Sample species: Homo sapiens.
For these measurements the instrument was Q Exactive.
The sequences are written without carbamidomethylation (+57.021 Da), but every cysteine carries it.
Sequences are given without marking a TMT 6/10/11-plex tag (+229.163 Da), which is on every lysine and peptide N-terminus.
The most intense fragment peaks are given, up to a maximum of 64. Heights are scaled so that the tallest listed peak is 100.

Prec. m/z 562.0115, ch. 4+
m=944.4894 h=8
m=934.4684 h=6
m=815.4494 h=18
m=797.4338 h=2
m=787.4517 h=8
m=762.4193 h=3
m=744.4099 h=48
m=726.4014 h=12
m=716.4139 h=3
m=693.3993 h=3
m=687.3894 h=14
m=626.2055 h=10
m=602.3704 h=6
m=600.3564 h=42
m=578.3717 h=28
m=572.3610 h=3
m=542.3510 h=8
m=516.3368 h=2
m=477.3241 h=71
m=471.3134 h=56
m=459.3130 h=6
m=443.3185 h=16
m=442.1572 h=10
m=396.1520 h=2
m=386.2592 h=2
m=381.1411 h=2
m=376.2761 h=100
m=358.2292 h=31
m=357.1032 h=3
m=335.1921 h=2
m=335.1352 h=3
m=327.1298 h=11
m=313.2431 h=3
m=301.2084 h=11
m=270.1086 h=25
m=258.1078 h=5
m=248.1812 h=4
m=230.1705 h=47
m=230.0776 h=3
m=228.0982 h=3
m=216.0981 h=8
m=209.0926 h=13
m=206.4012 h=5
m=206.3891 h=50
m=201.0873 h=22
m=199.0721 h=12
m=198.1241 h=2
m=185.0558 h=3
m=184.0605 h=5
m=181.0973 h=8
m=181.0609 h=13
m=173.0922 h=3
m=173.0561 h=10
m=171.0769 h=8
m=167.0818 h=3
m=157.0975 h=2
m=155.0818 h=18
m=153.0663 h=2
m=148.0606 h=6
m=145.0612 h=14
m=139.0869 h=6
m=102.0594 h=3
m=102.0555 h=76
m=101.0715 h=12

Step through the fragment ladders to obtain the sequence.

Precursor at m/z 562.0115 and 4+, hence neutral mass 2244.017 Da.

y fragments, read from the C-terminus, starting with one water and one proton (19.018):
y1 376.2761: +357.2583 = K(+229.16)
y2 477.3241: +101.0480 = T
y3 578.3717: +101.0476 = T
y4 693.3993: +115.0276 = D
Delta mass, final y ion to intact peptide (MH+): 1551.62 = an unassigned stretch

From the N-terminus, the b series, with one proton (1.007) as its origin:
b1 301.2084: +300.2011 = A with the terminal +229.16
b2 358.2292: +57.0208 = G
b3 471.3134: +113.0842 = L/I
b4 600.3564: +129.0430 = E
b5 687.3894: +87.0330 = S
b6 744.4099: +57.0205 = G
b7 815.4494: +71.0395 = A
b8 944.4894: +129.0400 = E

Across the two ladders, b 944.4894 to the complement of y 693.3993: 608.14 = an unassigned stretch

From these steps alone: AGLESGAE[608.14]DTTK. Each L may be isoleucine.

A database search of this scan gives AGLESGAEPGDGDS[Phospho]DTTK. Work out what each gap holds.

PGDGDS[Phospho] accounts for the 608.14 gap (calc. 608.148).
The whole peptide comes to 2244.020 Da, against 2244.017 measured.

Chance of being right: 0.99
Peaks accounted for:
imm. E: 102.0555
int. SG: 145.0612
int. PG: 155.0818
int. GD: 173.0561
int. AE-28: 173.0922
int. AE: 201.0873
int. SGA: 216.0981
int. GDG: 230.0776
cleaved tag: 230.1705
int. GAE: 258.1078
int. PGD: 270.1086
b1: 301.2084
int. PGDG: 327.1298
b2: 358.2292
y1: 376.2761
int. PGDGD: 442.1572
a3: 443.3185
y2-18: 459.3130
b3: 471.3134
y2: 477.3241
a4: 572.3610
y3: 578.3717
b4: 600.3564
b5: 687.3894
y4: 693.3993
a6: 716.4139
b6-18: 726.4014
b6: 744.4099
y5-98: 762.4193
a7: 787.4517
b7-18: 797.4338
b7: 815.4494
y7-98: 934.4684
b8: 944.4894